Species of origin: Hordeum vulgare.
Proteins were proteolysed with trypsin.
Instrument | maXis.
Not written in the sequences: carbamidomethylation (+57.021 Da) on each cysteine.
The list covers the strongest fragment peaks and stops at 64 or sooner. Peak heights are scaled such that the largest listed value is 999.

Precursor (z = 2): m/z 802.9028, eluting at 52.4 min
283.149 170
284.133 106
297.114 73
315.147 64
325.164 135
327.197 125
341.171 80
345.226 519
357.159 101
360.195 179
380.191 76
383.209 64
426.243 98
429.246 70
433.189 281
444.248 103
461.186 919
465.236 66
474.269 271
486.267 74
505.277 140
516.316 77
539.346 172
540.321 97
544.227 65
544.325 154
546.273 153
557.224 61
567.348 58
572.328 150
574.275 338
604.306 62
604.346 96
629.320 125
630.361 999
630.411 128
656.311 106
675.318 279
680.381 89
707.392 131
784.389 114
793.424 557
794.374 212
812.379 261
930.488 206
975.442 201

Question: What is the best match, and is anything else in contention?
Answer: (pyro)-QWYLTHYGVEIGR (confident)

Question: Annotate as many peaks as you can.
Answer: 630.361 y6 | 461.186 b3 | 793.424 y7 | 345.226 y3 | 574.275 b4 | 433.189 a3 | 675.318 b5 | 474.269 y4 | 812.379 b6 | 930.488 y8 | 975.442 b7 | 546.273 a4 | 784.389 a6

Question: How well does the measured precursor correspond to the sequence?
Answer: The computed m/z is 802.8964; the error is therefore +7.9 ppm.

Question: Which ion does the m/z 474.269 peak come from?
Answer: The signal at m/z 474.269 corresponds to y4, namely the last 4 residues (EIGR), charge 1+.

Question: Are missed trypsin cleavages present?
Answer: Missed sites: 0.